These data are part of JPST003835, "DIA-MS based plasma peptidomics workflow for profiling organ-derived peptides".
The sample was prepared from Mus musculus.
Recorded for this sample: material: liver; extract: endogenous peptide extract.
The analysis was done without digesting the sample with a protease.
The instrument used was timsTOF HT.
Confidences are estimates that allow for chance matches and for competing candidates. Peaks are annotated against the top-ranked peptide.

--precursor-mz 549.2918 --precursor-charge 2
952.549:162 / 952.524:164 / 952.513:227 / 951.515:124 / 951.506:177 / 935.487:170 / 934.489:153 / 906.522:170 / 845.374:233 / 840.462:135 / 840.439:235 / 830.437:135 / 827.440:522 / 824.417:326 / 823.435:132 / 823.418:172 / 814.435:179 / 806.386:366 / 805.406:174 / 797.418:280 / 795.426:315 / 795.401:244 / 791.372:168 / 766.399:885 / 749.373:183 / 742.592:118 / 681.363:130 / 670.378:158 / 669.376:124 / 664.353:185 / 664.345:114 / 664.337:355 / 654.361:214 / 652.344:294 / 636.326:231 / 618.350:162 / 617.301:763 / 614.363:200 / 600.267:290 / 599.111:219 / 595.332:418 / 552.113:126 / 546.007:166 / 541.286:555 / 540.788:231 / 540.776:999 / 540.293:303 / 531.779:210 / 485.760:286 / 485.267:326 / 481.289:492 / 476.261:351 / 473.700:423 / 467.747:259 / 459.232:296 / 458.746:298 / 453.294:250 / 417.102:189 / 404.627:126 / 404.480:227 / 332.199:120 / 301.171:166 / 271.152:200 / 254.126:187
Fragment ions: {"617.30": "y6+", "827.44": "y8+", "271.15": "b2+", "481.29": "b4+", "595.33": "b5+", "766.40": "b7+", "823.42": "b8+", "951.52": "b9+", "476.26": "b9++", "254.13": "b2-NH3+", "749.37": "b7-NH3+", "805.41": "b8-H2O+", "806.39": "b8-NH3+", "934.49": "b9-NH3+", "467.75": "b9-NH3++", "453.29": "a4+", "795.43": "a8+", "540.29": "prec-H2O++", "540.78": "prec-NH3++", "935.49": "b9-NH3+ isotope"}
Candidate: NRPINGNGKQ, probability 99%
Modifications: none
Formula: C44H76N18O15
Monoisotopic mass: 1096.5738 Da
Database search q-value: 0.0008
Order not shown by the fragments: N1-R2, P3-I4, G6-N7